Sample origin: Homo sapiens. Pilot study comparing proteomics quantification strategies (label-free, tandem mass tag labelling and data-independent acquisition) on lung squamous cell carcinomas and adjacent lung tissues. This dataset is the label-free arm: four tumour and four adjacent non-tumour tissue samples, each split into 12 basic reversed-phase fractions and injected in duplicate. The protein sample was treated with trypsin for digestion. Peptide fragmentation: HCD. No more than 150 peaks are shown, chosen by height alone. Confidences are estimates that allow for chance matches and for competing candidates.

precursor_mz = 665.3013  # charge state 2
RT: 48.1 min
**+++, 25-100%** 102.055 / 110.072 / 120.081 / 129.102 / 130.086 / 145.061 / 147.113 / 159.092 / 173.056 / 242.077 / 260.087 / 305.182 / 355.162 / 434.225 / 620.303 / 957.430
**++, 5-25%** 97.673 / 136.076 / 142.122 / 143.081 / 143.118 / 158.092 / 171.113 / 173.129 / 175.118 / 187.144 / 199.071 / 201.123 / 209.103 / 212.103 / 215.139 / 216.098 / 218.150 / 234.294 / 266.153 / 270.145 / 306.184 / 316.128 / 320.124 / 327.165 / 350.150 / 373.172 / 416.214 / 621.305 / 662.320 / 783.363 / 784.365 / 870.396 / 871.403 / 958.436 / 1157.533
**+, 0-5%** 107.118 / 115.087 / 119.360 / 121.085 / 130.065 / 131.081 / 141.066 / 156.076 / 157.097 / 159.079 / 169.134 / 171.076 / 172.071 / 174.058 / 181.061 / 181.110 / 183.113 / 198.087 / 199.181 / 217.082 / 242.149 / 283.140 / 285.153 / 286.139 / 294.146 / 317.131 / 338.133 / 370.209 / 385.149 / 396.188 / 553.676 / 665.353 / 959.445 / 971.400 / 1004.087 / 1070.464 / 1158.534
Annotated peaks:
102.055 → imm. E
129.102 → y1-H2O
130.086 → y1-NH3
136.076 → imm. Y
145.061 → a1
147.113 → y1
159.092 → imm. W
173.056 → b1
174.058 → b1 isotope
199.071 → ES-H2O internal
201.123 → y2-NH3
217.082 → ES internal
218.150 → y2
242.077 → b2-H2O
260.087 → b2
305.182 → y3
306.184 → y3 isotope
316.128 → WE internal
317.131 → WE internal isotope
320.124 → SSY-H2O internal
338.133 → SSY internal
350.150 → YW internal
355.162 → b3-H2O
373.172 → b3
416.214 → y4-H2O
434.225 → y4
620.303 → y5
621.305 → y5 isotope
783.363 → y6
784.365 → y6 isotope
870.396 → y7
871.403 → y7 isotope
957.430 → y8
958.436 → y8 isotope
959.445 → y8 2nd isotope
Assignment: (+43.01)-ESLSSYWESAK (0.99)
Modifications: carbamylation on the N-terminus
Molecular formula: C58H84N14O22
Explained intensity: 68%
Bond coverage: 10 of 10
From protein: Apolipoprotein C-II (APOC2, P02655)
Residues: 42-52
Species: Homo sapiens
Precursor neutral mass: 1328.588 Da
Residues whose order the peaks leave open: none